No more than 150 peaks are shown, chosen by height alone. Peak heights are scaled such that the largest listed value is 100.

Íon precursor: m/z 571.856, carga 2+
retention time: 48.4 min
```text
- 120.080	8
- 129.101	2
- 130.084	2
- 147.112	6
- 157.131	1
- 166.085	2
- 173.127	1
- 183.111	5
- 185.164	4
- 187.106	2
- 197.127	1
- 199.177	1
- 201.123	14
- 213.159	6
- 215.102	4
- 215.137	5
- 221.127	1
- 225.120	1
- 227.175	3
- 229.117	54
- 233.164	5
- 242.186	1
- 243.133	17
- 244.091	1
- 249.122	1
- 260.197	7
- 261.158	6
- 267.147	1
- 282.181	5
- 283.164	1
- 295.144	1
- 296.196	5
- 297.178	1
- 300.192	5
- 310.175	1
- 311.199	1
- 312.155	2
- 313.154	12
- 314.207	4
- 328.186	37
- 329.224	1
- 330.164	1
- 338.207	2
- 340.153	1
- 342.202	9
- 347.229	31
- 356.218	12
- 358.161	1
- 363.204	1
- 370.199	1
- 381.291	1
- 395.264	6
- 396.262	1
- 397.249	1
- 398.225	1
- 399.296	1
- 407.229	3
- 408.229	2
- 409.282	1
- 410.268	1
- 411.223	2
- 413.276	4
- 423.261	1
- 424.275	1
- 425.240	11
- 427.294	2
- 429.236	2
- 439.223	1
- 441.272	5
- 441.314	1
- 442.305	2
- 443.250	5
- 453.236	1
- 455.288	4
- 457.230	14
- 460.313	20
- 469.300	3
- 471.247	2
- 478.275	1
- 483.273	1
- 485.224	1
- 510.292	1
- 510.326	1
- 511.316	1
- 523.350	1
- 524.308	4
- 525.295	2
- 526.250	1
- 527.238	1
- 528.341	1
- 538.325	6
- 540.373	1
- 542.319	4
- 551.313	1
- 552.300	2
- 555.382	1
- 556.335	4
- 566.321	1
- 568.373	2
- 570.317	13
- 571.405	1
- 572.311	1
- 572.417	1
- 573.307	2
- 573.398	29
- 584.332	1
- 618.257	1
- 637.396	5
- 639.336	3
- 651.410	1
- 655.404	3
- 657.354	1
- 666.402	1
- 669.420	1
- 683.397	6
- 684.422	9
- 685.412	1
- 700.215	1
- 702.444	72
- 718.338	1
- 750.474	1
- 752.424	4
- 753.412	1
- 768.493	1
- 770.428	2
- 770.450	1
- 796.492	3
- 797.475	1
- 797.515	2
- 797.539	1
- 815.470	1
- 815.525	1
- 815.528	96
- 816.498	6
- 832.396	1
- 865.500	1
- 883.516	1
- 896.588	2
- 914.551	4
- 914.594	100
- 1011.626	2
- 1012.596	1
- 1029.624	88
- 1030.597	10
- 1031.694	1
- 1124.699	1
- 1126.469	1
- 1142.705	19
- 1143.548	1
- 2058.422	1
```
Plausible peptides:
1. IDVLELLSLK | very strong, 99%
Modified residues: none
Calculated mass: 1141.6958 Da
Share of listed intensity explained: 75%
Cleavages seen: 8 of 9
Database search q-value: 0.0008
Organism: Schistosoma haematobium
Neutral mass: 1141.697 Da
Peak labels:
* 147.11 = y1
* 260.20 = y2
* 347.23 = y3
* 460.31 = y4
* 702.44 = y6
* 815.53 = y7
* 914.59 = y8
* 1029.62 = y9
* 229.12 = b2
* 328.19 = b3
* 441.27 = b4
* 683.40 = b6
* 796.49 = b7
* 883.52 = b8
* 129.10 = y1-H2O
* 130.08 = y1-NH3
* 242.19 = y2-H2O
* 329.22 = y3-H2O
* 442.31 = y4-H2O
* 555.38 = y5-H2O
* 684.42 = y6-H2O
* 685.41 = y6-NH3
* 797.52 = y7-H2O
* 896.59 = y8-H2O
* 1012.60 = y9-NH3
* 310.18 = b3-H2O
* 423.26 = b4-H2O
* 552.30 = b5-H2O
* 865.50 = b8-H2O
* 201.12 = a2
* 300.19 = a3
* 413.28 = a4
* 655.40 = a6
* 1142.71 = p
* 185.16 = internal-VL-CO
* 187.11 = internal-DV-CO
* 213.16 = internal-VL
* 215.10 = internal-DV
* 215.14 = internal-LE-CO
* 227.18 = internal-LL
* 243.13 = internal-LE
* 296.20 = internal-LLS-H2O
* 314.21 = internal-LLS
* 338.21 = internal-LEL-H2O
* 342.20 = internal-VLE
* 356.22 = internal-LEL
* 427.29 = internal-LLSL
* 443.25 = internal-ELLS
* 455.29 = internal-VLEL
* 457.23 = internal-DVLE
* 469.30 = internal-LELL

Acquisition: This sample is of Schistosoma haematobium origin. Experimental condition: strain: Egyptian strain. The proteins were cleaved with trypsin. Acquisition was done on TripleTOF 5600.